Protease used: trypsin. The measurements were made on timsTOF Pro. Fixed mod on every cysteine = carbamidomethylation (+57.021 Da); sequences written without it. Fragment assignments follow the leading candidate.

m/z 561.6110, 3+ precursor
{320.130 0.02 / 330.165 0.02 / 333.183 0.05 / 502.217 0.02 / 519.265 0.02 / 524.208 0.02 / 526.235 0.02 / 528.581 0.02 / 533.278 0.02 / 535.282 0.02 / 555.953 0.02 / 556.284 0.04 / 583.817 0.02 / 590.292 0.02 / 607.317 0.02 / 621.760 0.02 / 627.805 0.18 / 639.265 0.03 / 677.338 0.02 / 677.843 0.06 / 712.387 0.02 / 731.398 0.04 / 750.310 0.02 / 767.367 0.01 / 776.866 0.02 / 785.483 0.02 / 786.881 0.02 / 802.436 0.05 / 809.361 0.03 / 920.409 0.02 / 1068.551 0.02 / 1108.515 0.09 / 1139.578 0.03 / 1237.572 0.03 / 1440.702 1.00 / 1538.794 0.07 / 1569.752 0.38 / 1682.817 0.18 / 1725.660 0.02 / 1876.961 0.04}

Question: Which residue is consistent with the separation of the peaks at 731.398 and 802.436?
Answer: The spacing comes out at 71.038. That corresponds to alanine (A), residue mass 71.037.

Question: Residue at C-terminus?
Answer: Lysine [K].

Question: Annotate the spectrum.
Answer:
  519.27 y4
  731.40 y6 +VL
  802.44 y7 +A
  1068.55 y9 +EH
  1139.58 y10 +A
  627.81 y11++ +D
  677.34 y12++ +V
  1440.70 y13 +S
  1569.75 y14 +E
  330.17 b3 +LES
  502.22 y4-NH3
  1237.57 y11-NH3
  776.87 y14-NH3++
  555.95 precursor-NH3+++
  1682.82 precursor

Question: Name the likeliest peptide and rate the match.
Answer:
  LESVDAEHAVLADWK	firm

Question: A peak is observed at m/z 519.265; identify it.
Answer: Assignment for m/z 519.265: y4, i.e. the last 4 residues (ADWK), charge 1+.